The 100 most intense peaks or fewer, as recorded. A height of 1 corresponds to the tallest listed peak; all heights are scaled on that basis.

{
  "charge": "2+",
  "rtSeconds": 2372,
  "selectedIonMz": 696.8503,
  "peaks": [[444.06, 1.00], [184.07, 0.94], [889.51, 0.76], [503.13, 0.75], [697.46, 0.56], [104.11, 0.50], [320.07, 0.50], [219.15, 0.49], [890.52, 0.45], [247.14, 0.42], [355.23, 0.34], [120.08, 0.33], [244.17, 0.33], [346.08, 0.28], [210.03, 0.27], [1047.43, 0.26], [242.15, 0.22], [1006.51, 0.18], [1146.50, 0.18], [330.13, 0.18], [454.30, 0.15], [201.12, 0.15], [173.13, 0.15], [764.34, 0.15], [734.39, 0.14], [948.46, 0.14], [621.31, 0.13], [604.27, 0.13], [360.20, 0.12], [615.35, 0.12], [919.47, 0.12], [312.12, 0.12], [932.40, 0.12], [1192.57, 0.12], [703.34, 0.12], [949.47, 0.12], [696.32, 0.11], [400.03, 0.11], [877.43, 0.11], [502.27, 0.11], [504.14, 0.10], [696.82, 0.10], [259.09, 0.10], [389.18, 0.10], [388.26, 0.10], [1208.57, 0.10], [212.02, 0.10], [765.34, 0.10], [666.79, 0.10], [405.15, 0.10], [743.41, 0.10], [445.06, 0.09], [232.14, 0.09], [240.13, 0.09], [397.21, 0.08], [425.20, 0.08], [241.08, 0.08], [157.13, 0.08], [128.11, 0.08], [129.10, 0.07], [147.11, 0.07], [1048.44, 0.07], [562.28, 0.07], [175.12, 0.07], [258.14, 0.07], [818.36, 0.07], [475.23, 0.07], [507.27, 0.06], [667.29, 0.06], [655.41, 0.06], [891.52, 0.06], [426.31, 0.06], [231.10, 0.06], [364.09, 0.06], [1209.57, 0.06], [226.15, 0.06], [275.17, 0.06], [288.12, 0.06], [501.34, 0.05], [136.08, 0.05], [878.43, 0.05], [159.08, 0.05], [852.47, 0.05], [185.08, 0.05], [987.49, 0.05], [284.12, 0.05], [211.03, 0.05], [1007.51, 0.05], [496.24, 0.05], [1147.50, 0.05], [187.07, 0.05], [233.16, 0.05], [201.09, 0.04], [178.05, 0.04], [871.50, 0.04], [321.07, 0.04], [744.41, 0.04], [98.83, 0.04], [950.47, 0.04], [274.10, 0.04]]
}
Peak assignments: immonium F 120.08 | a2+ 173.13 | y1+ 175.12 | b2+ 201.12 | y2+ 232.14 | b3-H2O+ 240.13 | b3+ 258.14 | y3+ 360.20 | y4+ 507.27 | y5+ 621.31 | y6+ 734.39 | y8+ 919.47 | y9+ 1006.51 | y9+ M+1 1007.51 | y11+ 1192.57
Likeliest peptide: VTGESGQLNFQGR
Probability correct: 90%
Other possibilities: none close
Modified residues: none; Formula: C58H93N19O21; Mass error: +4.8 ppm; Bond coverage: 10 of 12; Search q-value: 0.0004; Protein: MHC class I antigen (PLOB_00046400, A0ABN8PSU6); Residues: 17-29; Precursor neutral mass: 1391.686 Da

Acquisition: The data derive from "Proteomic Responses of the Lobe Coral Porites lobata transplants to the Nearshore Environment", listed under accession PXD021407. The sample analysed here came from Porites lobata. The sample: material: coral fragment; extract: host S9 post-mitochondrial protein fraction, tryptic digest. For digestion, trypsin was used. Peptides were fragmented with HCD and the spectra were recorded on Q Exactive.